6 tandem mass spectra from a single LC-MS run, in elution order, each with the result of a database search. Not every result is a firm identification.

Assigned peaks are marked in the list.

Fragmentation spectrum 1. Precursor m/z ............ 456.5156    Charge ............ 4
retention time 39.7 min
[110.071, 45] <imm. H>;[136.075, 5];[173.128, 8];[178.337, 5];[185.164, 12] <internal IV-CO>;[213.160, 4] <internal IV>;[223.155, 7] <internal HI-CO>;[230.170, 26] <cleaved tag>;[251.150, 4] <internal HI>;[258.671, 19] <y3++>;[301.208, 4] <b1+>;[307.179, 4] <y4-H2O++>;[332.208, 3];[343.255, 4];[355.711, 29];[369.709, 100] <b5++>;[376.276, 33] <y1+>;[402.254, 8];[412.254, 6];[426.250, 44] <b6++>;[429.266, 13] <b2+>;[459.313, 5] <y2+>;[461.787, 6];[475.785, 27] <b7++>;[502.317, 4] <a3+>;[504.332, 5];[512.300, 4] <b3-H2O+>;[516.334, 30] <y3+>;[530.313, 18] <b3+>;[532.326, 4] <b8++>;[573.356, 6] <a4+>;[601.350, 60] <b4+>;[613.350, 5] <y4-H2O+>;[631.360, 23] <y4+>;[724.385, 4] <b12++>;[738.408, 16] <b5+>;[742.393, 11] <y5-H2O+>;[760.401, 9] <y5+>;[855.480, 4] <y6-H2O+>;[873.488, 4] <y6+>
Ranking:
1. (tmt)-AQTAHIVLEDGT(-h2o)K(tmt) (0.90)
Theoretical neutral mass: 1822.0354 Da | Mass error: -1.2 ppm | Matched intensity: 87% | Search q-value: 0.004 | From protein: Carbamoyl-phosphate synthase [ammonia], mitochondrial (CPS1, P31327) | Residues: 43-55 | Precursor neutral mass: 1822.033 Da | Order not shown by the fragments: none

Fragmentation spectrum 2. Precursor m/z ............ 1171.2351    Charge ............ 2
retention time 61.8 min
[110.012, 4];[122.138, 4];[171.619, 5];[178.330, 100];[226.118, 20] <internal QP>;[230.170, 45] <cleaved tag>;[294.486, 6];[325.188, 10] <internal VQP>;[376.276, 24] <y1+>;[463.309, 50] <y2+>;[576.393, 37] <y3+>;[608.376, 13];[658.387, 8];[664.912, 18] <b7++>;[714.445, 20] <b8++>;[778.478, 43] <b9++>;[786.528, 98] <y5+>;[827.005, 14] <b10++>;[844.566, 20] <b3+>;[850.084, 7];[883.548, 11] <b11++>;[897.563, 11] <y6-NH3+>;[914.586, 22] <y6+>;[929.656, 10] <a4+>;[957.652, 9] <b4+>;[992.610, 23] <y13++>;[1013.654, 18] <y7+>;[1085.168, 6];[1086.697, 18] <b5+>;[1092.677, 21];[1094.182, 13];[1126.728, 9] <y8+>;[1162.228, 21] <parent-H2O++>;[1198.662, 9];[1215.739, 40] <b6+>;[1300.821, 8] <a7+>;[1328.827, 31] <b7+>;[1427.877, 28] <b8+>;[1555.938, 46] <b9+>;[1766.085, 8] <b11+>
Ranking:
1. (tmt)-KK(tmt)ELEEIVQPIISK(tmt) (0.55)
2. K(tmt)K(tmt)ELEEIVQPIISK(tmt) (0.45)
The fragments leave the site open.
From protein: Endoplasmic reticulum chaperone BiP (HSPA5, P11021) | Residues: 620-633 | Precursor neutral mass: 2340.456 Da

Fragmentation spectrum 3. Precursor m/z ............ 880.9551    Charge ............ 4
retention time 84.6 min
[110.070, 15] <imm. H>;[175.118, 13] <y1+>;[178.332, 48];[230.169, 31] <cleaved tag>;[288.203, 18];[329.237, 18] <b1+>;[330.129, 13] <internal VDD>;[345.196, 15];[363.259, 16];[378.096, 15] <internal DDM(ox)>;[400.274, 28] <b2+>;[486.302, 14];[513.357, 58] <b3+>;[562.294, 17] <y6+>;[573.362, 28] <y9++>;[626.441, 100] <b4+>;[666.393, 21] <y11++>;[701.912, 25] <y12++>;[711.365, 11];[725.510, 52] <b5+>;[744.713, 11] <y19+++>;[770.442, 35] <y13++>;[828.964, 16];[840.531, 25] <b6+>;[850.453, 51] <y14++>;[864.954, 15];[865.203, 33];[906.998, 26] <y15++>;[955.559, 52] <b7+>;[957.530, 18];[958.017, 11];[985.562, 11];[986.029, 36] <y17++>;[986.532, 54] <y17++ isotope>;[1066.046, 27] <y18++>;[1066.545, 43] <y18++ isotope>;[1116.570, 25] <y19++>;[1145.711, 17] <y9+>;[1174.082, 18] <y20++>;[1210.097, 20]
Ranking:
1. (tmt)-VAILVDDM(ox)ADTC(cam)GTIC(cam)HAADK(tmt)LLSAGATR selected as M+1 (0.99)
Theoretical neutral mass: 3518.7937 Da | Matched intensity: 78% | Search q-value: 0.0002 | From protein: Ribose-phosphate pyrophosphokinase 1 (PRPS1, P60891) | Residues: 215-243 | Precursor neutral mass: 3519.791 Da (M+1 peak) | Order not shown by the fragments: M8-A9, G13-T14, A19-D20, K21-L23, S24-T28

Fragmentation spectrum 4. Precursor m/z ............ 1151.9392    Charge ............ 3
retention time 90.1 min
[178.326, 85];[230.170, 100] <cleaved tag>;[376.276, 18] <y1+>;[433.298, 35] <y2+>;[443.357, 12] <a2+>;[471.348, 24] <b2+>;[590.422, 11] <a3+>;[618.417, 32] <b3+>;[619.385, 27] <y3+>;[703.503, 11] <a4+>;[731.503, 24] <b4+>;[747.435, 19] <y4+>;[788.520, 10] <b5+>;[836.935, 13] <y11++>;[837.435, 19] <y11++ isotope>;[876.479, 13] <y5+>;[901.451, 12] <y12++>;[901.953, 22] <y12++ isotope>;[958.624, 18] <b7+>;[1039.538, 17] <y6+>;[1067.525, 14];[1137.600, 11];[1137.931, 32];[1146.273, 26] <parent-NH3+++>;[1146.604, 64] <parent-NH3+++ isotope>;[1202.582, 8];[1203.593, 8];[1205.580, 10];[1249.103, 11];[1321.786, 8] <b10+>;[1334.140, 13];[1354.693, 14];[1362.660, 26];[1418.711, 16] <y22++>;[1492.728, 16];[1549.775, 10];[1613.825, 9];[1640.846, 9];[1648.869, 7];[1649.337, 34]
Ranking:
1. K(tmt)LFIGGLSFETTEESLRNYYEQWGK(tmt) (0.98)
Theoretical neutral mass: 3452.8022 Da | Mass error: -1.9 ppm | Matched intensity: 64% | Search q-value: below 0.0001 | From protein: Heterogeneous nuclear ribonucleoproteins A2/B1 (HNRNPA2B1, P22626) | Residues: 22-46 | Precursor neutral mass: 3452.796 Da | Order not shown by the fragments: K1-L2, G6-L7, S8-E10, T11-E13, S15-Y19

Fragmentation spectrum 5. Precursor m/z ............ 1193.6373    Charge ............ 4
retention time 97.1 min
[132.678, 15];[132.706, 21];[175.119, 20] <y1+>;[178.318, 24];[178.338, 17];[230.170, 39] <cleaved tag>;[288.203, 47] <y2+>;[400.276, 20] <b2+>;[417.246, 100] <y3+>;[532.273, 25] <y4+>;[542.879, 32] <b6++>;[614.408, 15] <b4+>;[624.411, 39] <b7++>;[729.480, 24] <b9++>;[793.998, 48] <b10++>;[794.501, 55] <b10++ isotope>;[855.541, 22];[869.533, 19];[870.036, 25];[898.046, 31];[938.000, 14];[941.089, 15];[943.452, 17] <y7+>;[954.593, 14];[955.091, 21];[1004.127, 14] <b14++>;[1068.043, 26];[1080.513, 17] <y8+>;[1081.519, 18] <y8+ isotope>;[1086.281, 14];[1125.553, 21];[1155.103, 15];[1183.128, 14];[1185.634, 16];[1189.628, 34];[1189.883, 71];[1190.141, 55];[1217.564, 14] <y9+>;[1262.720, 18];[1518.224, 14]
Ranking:
1. (tmt)-GILTLK(tmt)YPIEHGIITNWDDMEK(tmt)IWHHTFYN(deam)ELR (0.90)
Theoretical neutral mass: 4770.5241 Da | Mass error: -0.8 ppm | Matched intensity: 50% | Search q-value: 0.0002 | Precursor neutral mass: 4770.520 Da | Order not shown by the fragments: G1-I2, L3-T4, L5-K6, P8-I9, H11-I14, T15-W24, T27-Y29

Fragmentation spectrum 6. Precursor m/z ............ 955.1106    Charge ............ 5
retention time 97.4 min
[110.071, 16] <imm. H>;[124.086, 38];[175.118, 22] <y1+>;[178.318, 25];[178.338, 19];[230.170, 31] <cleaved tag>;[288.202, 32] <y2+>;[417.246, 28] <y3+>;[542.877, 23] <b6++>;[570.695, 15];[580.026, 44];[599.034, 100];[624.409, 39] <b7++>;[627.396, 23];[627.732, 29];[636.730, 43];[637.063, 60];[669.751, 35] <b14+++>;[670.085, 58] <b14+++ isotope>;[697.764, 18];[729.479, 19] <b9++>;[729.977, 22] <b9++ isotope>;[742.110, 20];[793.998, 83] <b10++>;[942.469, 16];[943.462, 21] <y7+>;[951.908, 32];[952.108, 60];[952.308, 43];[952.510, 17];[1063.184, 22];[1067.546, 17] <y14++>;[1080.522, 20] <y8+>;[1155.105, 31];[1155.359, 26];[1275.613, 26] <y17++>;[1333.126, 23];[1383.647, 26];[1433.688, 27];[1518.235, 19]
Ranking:
1. (tmt)-GILTLK(tmt)YPIEHGIITNWDDMEK(tmt)IWHHTFYN(deam)ELR (0.85)
2. something else (0.15)
Theoretical neutral mass: 4770.5241 Da | Mass error: -1.6 ppm | Matched intensity: 39% | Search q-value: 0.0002 | Precursor neutral mass: 4770.517 Da | Order not shown by the fragments: G1-K6, P8-I9, H11-I14, T15-N16, W17-D19, M20-H25, T27-N30

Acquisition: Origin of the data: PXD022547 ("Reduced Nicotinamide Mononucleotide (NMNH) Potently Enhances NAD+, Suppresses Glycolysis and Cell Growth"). The biological material was derived from Homo sapiens. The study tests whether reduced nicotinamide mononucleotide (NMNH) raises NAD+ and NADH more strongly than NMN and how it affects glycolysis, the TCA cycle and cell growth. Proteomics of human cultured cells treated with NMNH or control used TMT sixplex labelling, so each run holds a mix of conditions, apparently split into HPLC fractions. The sample: material: cultured cells. Digestion enzyme: trypsin. Spectra were acquired by HCD fragmentation; the instrument was Orbitrap Fusion Lumos.